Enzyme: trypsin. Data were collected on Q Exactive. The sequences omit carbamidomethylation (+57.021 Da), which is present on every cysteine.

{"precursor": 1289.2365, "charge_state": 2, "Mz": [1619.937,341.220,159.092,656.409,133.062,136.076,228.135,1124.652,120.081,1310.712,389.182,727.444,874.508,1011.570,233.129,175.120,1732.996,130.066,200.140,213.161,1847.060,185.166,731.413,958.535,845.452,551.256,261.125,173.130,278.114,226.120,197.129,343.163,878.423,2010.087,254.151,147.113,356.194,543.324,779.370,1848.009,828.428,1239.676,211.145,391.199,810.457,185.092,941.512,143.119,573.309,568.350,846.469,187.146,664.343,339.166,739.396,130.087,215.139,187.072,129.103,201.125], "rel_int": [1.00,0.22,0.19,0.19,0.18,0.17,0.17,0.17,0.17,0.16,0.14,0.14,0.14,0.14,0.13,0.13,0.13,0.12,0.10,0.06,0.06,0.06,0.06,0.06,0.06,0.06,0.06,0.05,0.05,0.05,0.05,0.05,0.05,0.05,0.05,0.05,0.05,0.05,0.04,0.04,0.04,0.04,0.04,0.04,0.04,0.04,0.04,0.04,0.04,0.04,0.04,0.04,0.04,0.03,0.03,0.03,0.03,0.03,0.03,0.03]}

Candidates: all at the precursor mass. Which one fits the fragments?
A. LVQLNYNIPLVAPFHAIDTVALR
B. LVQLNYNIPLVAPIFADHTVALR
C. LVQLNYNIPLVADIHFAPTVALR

The answer is C. Matched b and y ion counts: 14 for A, 14 for B and 19 for C.

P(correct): 0.99
Identified fragments: y15 1619.937; b3 341.220; y6 656.409; Imm-Y 136.076; internal VQ 228.135; y10 1124.652; Imm-F 120.081; y12 1310.712; y7 727.444; y8 874.508; y9 1011.570; y1 175.120; y16 1732.996; internal VQ-CO 200.140; b2 213.161; y17 1847.060; a2 185.166; b6 731.413; b8 958.535; b7 845.452; internal TV-CO 173.130; internal NY 278.114; y18 2010.087; internal QLN 356.194; b7-NH3 828.428; y11 1239.676; internal IP 211.145; internal LNY 391.199; y15 2+ 810.457; b8-NH3 941.512; b5 568.350; internal AD 187.072; internal TV 201.125